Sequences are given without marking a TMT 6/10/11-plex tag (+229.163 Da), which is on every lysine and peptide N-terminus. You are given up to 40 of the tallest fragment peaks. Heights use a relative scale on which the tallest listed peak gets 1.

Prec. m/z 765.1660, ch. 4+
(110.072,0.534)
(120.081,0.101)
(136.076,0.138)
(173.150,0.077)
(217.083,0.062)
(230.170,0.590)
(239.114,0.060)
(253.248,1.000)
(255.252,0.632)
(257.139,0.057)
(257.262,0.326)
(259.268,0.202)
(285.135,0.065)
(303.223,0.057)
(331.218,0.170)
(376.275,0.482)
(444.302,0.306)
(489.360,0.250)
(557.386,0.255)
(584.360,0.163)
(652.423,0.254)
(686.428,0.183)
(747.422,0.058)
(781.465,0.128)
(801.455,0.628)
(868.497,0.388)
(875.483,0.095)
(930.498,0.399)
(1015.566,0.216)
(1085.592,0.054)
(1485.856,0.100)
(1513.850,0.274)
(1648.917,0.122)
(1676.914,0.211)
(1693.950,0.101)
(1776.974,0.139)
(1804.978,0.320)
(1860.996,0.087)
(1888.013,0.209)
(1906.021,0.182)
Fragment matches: y1 +K 376.275, y2 +I 489.360, y3 +Y 652.423, y4 +E 781.465, y5 +S 868.497, y6 +F 1015.566, b1 +T 331.218, b2 +L 444.302, b3 +I 557.386, b4 +E 686.428, b5 +D 801.455, b6 +E 930.498, b9 +PEK 1513.850, b10 +Y 1676.914, b11 +Q 1804.978, b12 +T 1906.021, b12-H2O 1888.013, a1 303.223, a9 1485.856, a10 1648.917, a11 1776.974, SE internal 217.083, TH internal 239.114, HF-CO internal 257.139, HF internal 285.135, PEK internal 584.360, PEKY internal 747.422, PEKYQ internal 875.483, immonium H 110.072, immonium F 120.081, immonium Y 136.076, cleaved tag 230.170
Likeliest peptide: TLIEDEPEKYQTHFSEYIK
ID confidence: 99%
Mods: only the fixed ones; Monoisotopic mass: 3056.6315 Da; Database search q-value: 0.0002; Stretches of unproven order: P7-K9

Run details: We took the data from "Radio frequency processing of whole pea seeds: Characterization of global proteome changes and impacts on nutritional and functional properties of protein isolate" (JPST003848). Sample: Lathyrus oleraceus subsp. oleraceus. Yellow pea seeds were treated with radio frequency processing and the protein isolate was analysed by TMT-labelled global proteomics. Runs are fractions of two TMT plexes; the mixed conditions are labelled within each run. The digesting enzyme was trypsin. Instrument: Q Exactive.